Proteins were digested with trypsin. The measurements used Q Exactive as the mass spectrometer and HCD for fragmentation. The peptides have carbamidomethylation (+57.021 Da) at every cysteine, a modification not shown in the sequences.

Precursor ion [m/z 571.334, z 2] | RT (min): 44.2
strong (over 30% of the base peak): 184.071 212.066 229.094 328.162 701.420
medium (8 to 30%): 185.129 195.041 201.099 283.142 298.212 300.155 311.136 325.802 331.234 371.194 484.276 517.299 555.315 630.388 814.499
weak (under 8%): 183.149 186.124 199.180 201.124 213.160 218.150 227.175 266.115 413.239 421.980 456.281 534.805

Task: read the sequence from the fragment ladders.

The neutral mass of the precursor (m/z 571.334, 2+) is 1140.653 Da.

y series from the C-terminal end, starting value H2O + H+ (19.018):
y2 218.150: +199.132 = possibly A + K
y3 331.234: +113.084 = L/I
y ion 517.299: +186.065 = possibly W, or A + D, or E + G
y ion 630.388: +113.089 = L/I
y ion 701.420: +71.032 = A
y ion 814.499: +113.079 = L/I
Spacing between the final y ion and MH+: 327.16 = a gap that this step does not resolve

b series | from N-terminus | start H+ (1.007):
b2 229.094: +228.087 = possibly M + P, or N + N
b3 328.162: +99.068 = V

Result: <gap 228.087>VLAL<gap 186.065>L<gap 199.132>, incomplete where a mass is shown. Leu and Ile weigh the same, so both are written L.

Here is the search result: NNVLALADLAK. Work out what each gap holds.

228.087 Da is NN, whose residues add up to 228.086.
186.065 Da is AD, whose residues add up to 186.064.
199.132 Da is AK, whose residues add up to 199.132.
Its calculated mass is 1140.650 Da, and the precursor gives 1140.653.

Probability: 0.99
Fragment assignments: b2 = 229.094, y7 = 701.420, b2-NH3 = 212.066, b3 = 328.162, internal LAD = 300.155, y8 = 814.499, internal ALAD = 371.194, y5 = 517.299, b3-NH3 = 311.136, internal LA = 185.129, y3 = 331.234, a2 = 201.099, y6 = 630.388, internal LAL = 298.212, y2 = 218.150, internal LADL = 413.239, y2-NH3 = 201.124, internal VL = 213.160